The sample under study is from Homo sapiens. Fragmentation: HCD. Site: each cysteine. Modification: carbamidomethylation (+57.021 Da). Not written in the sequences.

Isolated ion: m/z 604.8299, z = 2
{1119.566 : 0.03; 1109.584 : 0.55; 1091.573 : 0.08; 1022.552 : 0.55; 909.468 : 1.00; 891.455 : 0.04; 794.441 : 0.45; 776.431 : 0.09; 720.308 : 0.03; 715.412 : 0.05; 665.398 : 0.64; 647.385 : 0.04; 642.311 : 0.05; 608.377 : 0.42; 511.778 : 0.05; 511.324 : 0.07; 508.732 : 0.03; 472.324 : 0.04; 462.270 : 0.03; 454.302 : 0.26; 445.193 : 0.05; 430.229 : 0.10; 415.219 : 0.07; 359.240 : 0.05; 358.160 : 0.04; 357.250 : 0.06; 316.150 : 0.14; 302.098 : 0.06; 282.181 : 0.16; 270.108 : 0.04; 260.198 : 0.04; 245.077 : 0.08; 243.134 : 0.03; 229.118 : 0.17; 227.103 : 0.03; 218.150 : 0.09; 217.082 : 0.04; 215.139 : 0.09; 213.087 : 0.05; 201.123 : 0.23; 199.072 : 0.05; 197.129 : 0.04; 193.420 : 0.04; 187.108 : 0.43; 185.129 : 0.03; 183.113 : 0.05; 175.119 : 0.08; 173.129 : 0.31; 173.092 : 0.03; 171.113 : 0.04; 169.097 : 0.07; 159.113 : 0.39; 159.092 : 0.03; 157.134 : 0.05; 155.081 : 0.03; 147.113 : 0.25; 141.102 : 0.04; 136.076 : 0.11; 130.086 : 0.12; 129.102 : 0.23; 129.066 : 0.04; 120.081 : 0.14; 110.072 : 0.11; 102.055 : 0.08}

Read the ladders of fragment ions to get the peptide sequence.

The precursor appears at m/z 604.8299 with charge 2+; its neutral mass is 1207.645 Da.

Beginning at water plus a proton (19.018), read the y ions from the C-terminus:
y1 147.113: +128.095 = K
y2 260.198: +113.085 = L/I
y3 357.250: +97.052 = P
y4 454.302: +97.052 = P
y5 511.324: +57.022 = G
y6 608.377: +97.053 = P
y7 665.398: +57.021 = G
y8 794.441: +129.043 = E
y9 909.468: +115.027 = D
y10 1022.552: +113.084 = L/I
y11 1109.584: +87.032 = S
Intact peptide (MH+) less the final y ion: 99.07 = V

From a start of one proton (1.007), the b ions read from the N-terminal end:
b2 187.108: +186.101 = a gap consistent with S + V
b4 415.219: +228.111 = a gap consistent with D + L/I, or E + V, or M + P

The match is VSLDEGPGPPIK (calculated mass 1207.645 Da). Caveat: nothing in these steps tells L from I.

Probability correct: 0.99
Peak identities: 909.468 [y9]; 665.398 [y7]; 1022.552 [y10]; 1109.584 [y11]; 794.441 [y8]; 187.108 [b2]; 608.377 [y6]; 159.113 [a2]; 173.129 [internal SL-CO]; 454.302 [y4]; 147.113 [y1]; 129.102 [y1-H2O]; 201.123 [internal SL]; 229.118 [internal LD]; 282.181 [b3-H2O]; 316.150 [internal SLD]; 130.086 [y1-NH3]; 776.431 [y8-H2O]; 102.055 [imm(E)]; 245.077 [internal DE]; 1091.573 [y11-H2O]; 415.219 [b4]; 511.324 [y5]; 169.097 [b2-H2O]; 302.098 [internal DEG]; 357.250 [y3]; 445.193 [internal SLDE]; 183.113 [internal SL-H2O]; 511.778 [y10²⁺]; 217.082 [internal DE-CO]; 260.198 [y2]; 358.160 [internal LDE]; 891.455 [y9-H2O]; 462.270 [internal PGPPI]; 155.081 [internal GP]